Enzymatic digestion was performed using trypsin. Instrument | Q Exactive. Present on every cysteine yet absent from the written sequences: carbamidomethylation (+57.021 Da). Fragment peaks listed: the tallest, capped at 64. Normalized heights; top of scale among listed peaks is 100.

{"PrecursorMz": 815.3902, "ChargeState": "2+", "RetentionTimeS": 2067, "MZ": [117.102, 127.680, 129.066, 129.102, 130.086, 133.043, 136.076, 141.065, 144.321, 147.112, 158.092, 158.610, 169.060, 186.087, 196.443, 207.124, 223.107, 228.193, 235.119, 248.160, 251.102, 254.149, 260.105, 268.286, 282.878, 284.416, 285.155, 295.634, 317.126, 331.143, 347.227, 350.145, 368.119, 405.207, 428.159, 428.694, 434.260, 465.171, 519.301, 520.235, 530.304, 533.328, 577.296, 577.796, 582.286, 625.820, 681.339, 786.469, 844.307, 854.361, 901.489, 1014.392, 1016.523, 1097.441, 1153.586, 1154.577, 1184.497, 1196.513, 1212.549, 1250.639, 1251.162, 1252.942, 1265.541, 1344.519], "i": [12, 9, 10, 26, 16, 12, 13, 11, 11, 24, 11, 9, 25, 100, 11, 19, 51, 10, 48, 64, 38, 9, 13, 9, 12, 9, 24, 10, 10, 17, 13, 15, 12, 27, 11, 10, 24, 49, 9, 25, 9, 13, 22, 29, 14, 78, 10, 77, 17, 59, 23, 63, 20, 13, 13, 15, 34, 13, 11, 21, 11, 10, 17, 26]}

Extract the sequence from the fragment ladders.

Precursor m/z 815.3902 at 2+ works out to 1628.766 Da neutral mass.

y series, reading in from the C-terminus, initial value water plus a proton (19.018):
y1 147.112: +128.094 = K
y2 248.160: +101.048 = T
y3 347.227: +99.067 = V
y4 434.260: +87.033 = S
y5 533.328: +99.068 = V
y ion 786.469: +253.141 = a mass that would fit P + R
y ion 901.489: +115.020 = D
y ion 1016.523: +115.034 = D
y ion 1153.586: +137.063 = H
y ion 1250.639: +97.053 = P
Gap between the last y ion and the whole peptide (MH+): 379.13 = an unresolved gap

b ladder from the N-terminus, baseline proton = 1.007:
b2 251.102: +250.095 = a mass that would fit S + Y
b ion 844.307: +593.205 = an unresolved gap
b ion 1097.441: +253.134 = a mass that would fit P + R
b ion 1196.513: +99.072 = V

Between the cleavages of b 251.102 and y 1250.639, by the precursor mass: 129.04 = E

From these steps alone: (250.095 Da)EPHDD(253.134 Da)VSVTK.

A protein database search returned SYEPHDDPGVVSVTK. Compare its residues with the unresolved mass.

Gap 250.095 -> SY (250.095)
Gap 253.134 -> PGV (253.143)
The peptide's calculated mass is 1628.768 Da.

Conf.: near certain
Matched peaks:
- 625.820: y12 2+
- 786.469: y8
- 248.160: y2
- 223.107: a2
- 465.171: internal PHDD
- 251.102: b2
- 577.796: y11 2+ M+1
- 129.102: y1-H2O
- 147.112: y1
- 434.260: y4
- 901.489: y9
- 577.296: y11 2+
- 1250.639: y12
- 1016.523: y10
- 844.307: b7
- 1265.541: b12-H2O
- 130.086: y1-NH3
- 350.145: internal PHD
- 347.227: y3
- 1196.513: b11
- 136.076: Y immonium
- 533.328: y5
- 1153.586: y11
- 1097.441: b10
- 368.119: internal HDD
- 681.339: y13-H2O 2+
- 254.149: internal PGV
Apparently also in the isolation window: GQVCGLCGNYDGNSK/2 at m/z 814.84, with b2 186.087, b3 285.155, y4 405.207, y5 520.235, y8 854.361, y9 1014.392, y11 1184.497, y12 1344.519